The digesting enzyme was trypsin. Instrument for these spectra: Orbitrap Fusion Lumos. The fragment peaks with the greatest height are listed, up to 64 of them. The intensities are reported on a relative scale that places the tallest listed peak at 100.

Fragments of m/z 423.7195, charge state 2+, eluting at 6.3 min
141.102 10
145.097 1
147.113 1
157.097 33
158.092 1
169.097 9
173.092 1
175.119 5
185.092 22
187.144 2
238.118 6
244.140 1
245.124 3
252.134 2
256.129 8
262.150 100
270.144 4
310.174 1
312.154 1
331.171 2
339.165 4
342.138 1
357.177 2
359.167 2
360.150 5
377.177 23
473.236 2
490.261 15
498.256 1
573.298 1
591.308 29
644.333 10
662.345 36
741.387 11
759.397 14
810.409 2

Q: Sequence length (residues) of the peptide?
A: Residue count: 8.

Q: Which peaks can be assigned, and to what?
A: 175.119 y1+ +R; 262.150 y2+ +S; 377.177 y3+ +D; 490.261 y4+ +L; 644.333 y6+ +PG; 357.177 b4+; 158.092 y1-NH3+; 244.140 y2-H2O+; 245.124 y2-NH3+; 359.167 y3-H2O+; 360.150 y3-NH3+; 473.236 y4-NH3+; 185.092 b2-H2O+; 339.165 b4-H2O+; 238.118 TPG-H2O internal; 256.129 TPG internal

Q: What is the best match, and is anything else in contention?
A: TTPGLDSR
How sure: 0.95

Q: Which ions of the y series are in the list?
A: y1, y2, y3, y4 and y6.